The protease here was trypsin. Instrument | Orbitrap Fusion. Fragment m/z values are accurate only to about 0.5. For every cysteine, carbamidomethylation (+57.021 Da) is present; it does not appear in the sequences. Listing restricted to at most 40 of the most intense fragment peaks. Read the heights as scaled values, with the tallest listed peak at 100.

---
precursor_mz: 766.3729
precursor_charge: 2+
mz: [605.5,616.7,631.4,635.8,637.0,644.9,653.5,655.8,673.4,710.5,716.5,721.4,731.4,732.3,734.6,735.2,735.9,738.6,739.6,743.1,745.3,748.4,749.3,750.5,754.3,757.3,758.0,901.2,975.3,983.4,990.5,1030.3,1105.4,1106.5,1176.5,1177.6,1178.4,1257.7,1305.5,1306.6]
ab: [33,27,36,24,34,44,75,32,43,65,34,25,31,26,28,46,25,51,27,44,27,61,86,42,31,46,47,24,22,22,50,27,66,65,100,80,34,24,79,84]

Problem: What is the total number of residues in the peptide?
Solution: A total of 13 residues.

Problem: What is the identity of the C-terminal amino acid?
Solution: Lysine, written K.

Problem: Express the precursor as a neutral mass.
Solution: 1530.731 Da, the result of (m/z minus 1.00728) times 2.

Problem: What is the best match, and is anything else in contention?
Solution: {"LLEADDDEELLEK": 0.99}

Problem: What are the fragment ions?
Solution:
631.4 → y5
653.5 → y11++
757.3 → parent-H2O++
901.2 → b8
990.5 → y8
1030.3 → b9
1105.4 → y9
1176.5 → y10
1177.6 → y10 M+1
1305.5 → y11

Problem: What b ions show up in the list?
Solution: b8 and b9.